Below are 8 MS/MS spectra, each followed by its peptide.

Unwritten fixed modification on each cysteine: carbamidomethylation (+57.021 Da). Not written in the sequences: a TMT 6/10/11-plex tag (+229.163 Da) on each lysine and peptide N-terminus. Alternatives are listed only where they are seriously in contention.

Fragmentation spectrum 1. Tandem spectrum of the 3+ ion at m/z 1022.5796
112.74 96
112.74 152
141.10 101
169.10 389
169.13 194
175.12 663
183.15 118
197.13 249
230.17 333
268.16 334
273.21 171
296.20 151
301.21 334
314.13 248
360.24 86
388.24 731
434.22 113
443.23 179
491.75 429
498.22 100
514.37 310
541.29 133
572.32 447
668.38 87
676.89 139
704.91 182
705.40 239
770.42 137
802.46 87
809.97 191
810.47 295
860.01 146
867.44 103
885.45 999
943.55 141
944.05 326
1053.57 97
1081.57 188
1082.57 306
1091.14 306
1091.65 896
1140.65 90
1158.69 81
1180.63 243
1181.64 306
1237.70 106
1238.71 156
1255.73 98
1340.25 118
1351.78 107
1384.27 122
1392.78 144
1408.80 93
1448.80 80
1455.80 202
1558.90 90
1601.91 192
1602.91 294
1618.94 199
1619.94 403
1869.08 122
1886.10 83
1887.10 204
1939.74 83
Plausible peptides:
1. ASPSPTDPVVPAVPIGPPPAGFRDILLR - 0.90
Annotated peaks: b7 885.45, b2 388.24, y1 175.12, b4 572.32, internal-PA 169.10, b1 301.21, internal-VPA 268.16, tag ion 230.17, y4 514.37, y21++ 1091.14, b10 iso1 1181.64, y15++ iso1 810.47, y15-NH3 iso1 1602.91, internal-PV 197.13, internal-PTD 314.13, b10 1180.63, y13++ iso1 705.40, y15 1618.94, internal-PV-CO 169.13, y15-NH3 1601.91, y15++ 809.97, b9 1081.57, y13++ 704.91, a1 273.21, y24-H2O++ 1238.71, internal-PVV 296.20, y18++ 943.55, b6 770.42, y18-NH3 1869.08, y12 1351.78, y11-NH3 1237.70, b7-H2O 867.44, internal-PA-CO 141.10, internal-PSPTD 498.22, a9 1053.57, y13 1408.80, y10-NH3 1140.65, a2 360.24, y18 1886.10

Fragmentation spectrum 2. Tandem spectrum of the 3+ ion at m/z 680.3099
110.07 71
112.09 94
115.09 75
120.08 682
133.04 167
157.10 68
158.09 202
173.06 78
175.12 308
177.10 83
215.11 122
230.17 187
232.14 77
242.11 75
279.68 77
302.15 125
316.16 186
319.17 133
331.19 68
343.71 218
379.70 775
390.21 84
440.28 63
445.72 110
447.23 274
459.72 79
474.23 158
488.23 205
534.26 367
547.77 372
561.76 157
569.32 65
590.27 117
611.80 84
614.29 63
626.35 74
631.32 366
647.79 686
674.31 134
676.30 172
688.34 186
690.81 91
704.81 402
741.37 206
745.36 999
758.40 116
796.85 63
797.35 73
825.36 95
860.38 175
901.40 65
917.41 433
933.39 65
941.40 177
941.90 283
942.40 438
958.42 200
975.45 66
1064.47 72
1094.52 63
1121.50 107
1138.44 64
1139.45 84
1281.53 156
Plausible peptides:
1. AREGDCGFGDGGPSGASGR - 0.99
Annotated peaks: y9 745.36, b5++ 379.70, b10++ 647.79, imm F 120.08, y11 917.41, b12++ 704.81, y6 534.26, y7 631.32, y1 175.12, y5 447.23, b5-NH3 741.37, b7++ 488.23, y1-NH3 158.09, b7-NH3 958.42, tag ion 230.17, y7++ 316.16, y8 688.34, y10 860.38, b11++ 676.30, imm C(cam) 133.04, b8++ 561.76, y14 1281.53, precursor-H2O+++ 674.31, y3 319.17, y3-NH3 302.15, y2-NH3 215.11, b9++ 590.27, b5 758.40, y13 1121.50, b15++ 825.36, imm R-NH3 112.09, y4 390.21, b6++ 459.72, internal-GD 173.06, y2 232.14, internal-GPS 242.11, b4-NH3 626.35, b14++ iso1 797.35, y12 1064.47, b7 975.45, b6-NH3 901.40, b3-NH3 569.32, b2-NH3 440.28, b14++ 796.85, y7-NH3 614.29

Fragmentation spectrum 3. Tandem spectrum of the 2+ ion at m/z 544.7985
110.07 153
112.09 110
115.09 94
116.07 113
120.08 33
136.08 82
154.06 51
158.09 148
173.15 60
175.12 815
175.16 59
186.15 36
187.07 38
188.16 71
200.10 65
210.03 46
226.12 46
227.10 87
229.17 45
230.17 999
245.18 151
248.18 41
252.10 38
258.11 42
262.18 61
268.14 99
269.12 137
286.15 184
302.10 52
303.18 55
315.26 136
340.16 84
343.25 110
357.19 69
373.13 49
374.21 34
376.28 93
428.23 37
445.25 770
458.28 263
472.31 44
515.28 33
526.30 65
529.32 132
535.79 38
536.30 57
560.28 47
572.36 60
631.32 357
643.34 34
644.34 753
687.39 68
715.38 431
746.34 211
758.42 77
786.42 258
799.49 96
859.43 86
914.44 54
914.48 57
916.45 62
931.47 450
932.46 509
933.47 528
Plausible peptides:
1. LDADAAQR - 0.99
Annotated peaks: tag ion 230.17, y1 175.12, y4 445.25, b4 644.34, b5 715.38, y6 631.32, b2 458.28, b6 786.42, y7 746.34, y2-NH3 286.15, y1-NH3 158.09, a1 315.26, b3 529.32, b1 343.25, imm R-NH3 112.09, a6 758.42, y3-NH3 357.19, a5 687.39, internal-AQ 200.10, b7 914.48, y2 303.18, internal-DAD 302.10, internal-DADA 373.13, y5 560.28, internal-ADA 258.11, precursor-H2O++ 535.79, internal-DA 187.07, y4-NH3 428.23, y3 374.21

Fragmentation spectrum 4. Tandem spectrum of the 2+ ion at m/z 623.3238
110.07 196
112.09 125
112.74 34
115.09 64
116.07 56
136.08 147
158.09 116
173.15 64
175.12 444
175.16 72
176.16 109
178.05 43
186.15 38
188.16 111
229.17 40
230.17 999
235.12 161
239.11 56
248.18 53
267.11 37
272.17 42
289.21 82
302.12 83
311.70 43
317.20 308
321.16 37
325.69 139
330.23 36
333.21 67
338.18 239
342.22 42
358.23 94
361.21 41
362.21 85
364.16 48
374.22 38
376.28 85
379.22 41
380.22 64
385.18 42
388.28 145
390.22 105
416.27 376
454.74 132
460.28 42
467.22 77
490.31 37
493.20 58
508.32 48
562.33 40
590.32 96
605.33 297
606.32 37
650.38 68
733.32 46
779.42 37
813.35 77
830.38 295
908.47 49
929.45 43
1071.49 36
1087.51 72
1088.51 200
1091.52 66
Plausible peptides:
1. SVPHEEYR - 0.99
Annotated peaks: tag ion 230.17, y1 175.12, b2 416.27, b1 317.20, y6 830.38, y2 338.18, imm H 110.07, internal-PH 235.12, imm Y 136.08, a2 388.28, b4++ 325.69, b6++ 454.74, imm R-NH3 112.09, y1-NH3 158.09, b5++ 390.22, a1 289.21, y3 467.22, y6-NH3 813.35, b4 650.38, internal-PHEE 493.20, b6 908.47, internal-PHE 364.16, y5 733.32, y7 929.45, b5 779.42, y2-NH3 321.16, internal-HE 267.11

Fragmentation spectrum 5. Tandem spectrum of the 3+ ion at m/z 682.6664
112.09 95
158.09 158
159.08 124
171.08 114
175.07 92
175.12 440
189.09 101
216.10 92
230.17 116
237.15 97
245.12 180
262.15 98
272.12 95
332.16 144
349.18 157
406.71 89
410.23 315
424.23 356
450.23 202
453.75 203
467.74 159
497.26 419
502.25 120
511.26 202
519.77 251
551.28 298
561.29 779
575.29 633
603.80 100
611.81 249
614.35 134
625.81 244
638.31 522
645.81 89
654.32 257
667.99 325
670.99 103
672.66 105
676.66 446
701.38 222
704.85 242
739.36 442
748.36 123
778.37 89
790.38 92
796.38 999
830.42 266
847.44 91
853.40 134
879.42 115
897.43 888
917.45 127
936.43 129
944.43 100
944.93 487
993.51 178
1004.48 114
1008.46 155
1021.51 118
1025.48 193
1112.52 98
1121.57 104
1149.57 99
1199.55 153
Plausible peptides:
1. SRTGSESSQTGTSTTSSR - 0.99
Annotated peaks: y8 796.38, y9 897.43, b9++ 575.29, y6 638.31, precursor-H2O+++ 676.66, y7 739.36, y1 175.12, b6++ 424.23, y5 551.28, b6-NH3 830.42, b11++ 654.32, b10++ 625.81, b12++ 704.85, b5-NH3 701.38, y4 450.23, b8++ 511.26, y10 1025.48, y2-NH3 245.12, a8 993.51, b7++ 467.74, y1-NH3 158.09, y3 349.18, y10-NH3 1008.46, y12 1199.55, y3-NH3 332.16, b4-NH3 614.35, b7-NH3 917.45, internal-TG 159.08, b13++ 748.36, b8-H2O++ 502.25, b8 1021.51, tag ion 230.17, y9-H2O 879.42, b8-NH3 1004.48, internal-TS-H2O 171.08, a9 1121.57, internal-TS 189.09, b9 1149.57, y2 262.15, y11 1112.52, b2++ 237.15, imm R-NH3 112.09, internal-SQ 216.10, internal-SS 175.07, b6 847.44, b11-NH3++ 645.81, y8-H2O 778.37

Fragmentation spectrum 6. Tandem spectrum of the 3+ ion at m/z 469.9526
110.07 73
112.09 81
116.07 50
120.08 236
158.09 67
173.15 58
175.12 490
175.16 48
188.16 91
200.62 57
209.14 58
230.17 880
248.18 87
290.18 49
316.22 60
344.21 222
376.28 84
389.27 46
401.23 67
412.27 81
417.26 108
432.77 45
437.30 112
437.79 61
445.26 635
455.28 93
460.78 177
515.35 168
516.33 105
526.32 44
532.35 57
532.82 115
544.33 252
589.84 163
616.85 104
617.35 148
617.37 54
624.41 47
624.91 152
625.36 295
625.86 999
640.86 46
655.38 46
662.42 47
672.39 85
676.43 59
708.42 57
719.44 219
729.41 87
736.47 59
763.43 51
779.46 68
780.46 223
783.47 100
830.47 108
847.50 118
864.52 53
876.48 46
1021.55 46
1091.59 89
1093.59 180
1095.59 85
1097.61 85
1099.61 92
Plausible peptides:
1. NTVQGFKR - 0.95
Annotated peaks: tag ion 230.17, b2 445.26, y1 175.12, b3 544.33, imm F 120.08, b1 344.21, y4-NH3 719.44, y2-NH3 515.35, y5-NH3 847.50, y7++ 532.82, a2 417.26, a3 516.33, b5 729.41, b4 672.39, imm R-NH3 112.09, y1-NH3 158.09, a1 316.22, y4 736.47, b7++ 617.37, y5 864.52, y3-NH3 662.42, b6 876.48, y5++ 432.77, b3-H2O 526.32

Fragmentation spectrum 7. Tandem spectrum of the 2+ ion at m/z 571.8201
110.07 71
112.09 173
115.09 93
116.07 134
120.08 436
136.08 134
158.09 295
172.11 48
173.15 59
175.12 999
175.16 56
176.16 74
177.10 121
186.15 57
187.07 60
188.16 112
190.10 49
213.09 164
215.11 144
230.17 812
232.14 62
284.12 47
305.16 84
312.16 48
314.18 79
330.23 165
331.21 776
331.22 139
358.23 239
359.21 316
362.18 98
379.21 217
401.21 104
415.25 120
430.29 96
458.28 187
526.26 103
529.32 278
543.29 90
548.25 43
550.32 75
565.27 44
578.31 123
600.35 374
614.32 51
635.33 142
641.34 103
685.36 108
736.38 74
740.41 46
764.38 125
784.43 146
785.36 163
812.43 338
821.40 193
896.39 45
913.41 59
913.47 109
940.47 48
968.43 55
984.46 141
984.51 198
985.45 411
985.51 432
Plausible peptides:
1. EVAAPDVGR - 0.95
Annotated peaks: y1 175.12, tag ion 230.17, y3 331.21, b4 600.35, b6 812.43, b1 359.21, y1-NH3 158.09, b3 529.32, b2 458.28, imm R-NH3 112.09, internal-PD 213.09, y8 784.43, y2-NH3 215.11, a1 331.22, y7 685.36, y5-NH3 526.26, a2 430.29, y5 543.29, y3-NH3 314.18, y2 232.14, y6 614.32, internal-PDV 312.16, internal-APD 284.12

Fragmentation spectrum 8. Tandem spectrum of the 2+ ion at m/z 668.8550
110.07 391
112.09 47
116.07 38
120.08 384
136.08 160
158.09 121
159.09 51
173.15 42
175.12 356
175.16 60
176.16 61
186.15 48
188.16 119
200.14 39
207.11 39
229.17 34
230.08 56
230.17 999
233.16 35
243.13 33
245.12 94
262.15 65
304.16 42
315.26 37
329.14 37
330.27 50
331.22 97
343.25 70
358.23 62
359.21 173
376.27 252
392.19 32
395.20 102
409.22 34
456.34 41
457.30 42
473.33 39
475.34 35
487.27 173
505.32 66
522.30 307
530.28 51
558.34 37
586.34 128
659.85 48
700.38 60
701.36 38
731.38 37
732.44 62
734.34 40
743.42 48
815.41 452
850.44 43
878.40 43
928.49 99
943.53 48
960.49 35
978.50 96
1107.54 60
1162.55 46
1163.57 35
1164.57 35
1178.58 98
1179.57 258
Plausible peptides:
1. EQVNDLFSR - 0.98
Annotated peaks: tag ion 230.17, b5 815.41, imm F 120.08, y1 175.12, y4 522.30, b1 359.21, b2 487.27, b3 586.34, y1-NH3 158.09, b6 928.49, a1 331.22, y8 978.50, y2-NH3 245.12, y2 262.15, b4 700.38, internal-ND 230.08, precursor-H2O++ 659.85, imm R-NH3 112.09, y7 850.44, y6-NH3 734.34, a3 558.34, internal-VND 329.14, y8-H2O 960.49, y3 409.22, y3-NH3 392.19

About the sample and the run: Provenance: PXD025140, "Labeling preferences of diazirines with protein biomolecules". Species: Homo sapiens. The study evaluates how alkyl and aryl diazirine photoaffinity probes label amino acids, single proteins and the whole cell proteome. Neuroblastoma cells were treated with a panel of diazirine probes, irradiated, and labelled proteins were click-tagged with biotin, enriched and quantified by TMT multiplexing. Enzyme used for proteolysis: trypsin. The instrument in this experiment was Orbitrap Fusion; ions were fragmented by HCD.